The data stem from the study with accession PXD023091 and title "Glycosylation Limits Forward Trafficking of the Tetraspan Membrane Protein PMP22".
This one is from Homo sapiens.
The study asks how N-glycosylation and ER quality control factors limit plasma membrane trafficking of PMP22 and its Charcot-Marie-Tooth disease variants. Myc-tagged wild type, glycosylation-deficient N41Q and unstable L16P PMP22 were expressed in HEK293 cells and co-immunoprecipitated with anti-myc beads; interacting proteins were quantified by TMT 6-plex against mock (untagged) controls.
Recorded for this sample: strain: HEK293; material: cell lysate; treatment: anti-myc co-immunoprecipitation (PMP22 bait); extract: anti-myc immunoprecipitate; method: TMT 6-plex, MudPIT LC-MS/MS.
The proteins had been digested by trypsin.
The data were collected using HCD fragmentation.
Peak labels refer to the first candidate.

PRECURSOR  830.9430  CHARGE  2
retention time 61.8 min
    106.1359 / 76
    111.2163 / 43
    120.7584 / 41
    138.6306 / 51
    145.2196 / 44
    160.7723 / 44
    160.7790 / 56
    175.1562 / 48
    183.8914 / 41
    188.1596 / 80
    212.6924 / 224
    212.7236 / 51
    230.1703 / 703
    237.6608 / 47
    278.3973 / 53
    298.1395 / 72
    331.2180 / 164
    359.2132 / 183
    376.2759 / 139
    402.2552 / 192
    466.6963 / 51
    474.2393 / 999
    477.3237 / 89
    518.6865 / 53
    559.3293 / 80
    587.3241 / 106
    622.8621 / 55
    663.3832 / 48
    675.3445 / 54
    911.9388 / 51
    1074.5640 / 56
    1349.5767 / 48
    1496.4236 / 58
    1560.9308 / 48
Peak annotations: 376.2759 = y1 +K(tmt); 477.3237 = y2 +T; 663.3832 = y4 +GE; 1074.5640 = y8; 359.2132 = b1 +(tmt)-E; 474.2393 = b2 +D; 587.3241 = b3 +L; 331.2180 = a1; 559.3293 = a3; 298.1395 = int(PAE); 230.1703 = intact tag
Ranking:
1) (tmt)-EDLPAENGETK(tmt): 0.99
Elemental formula: C65[13C]8H119N15[15N]2O26
Explained intensity: 64%
Bonds covered: 6 of 10
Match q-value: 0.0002
Source protein: Non-histone chromosomal protein HMG-14 (HMGN1, P05114)
Location: 72-82
Organism: Homo sapiens
Observed mass: 1659.871 Da
Residues whose order the peaks leave open: P4-N7, G8-E9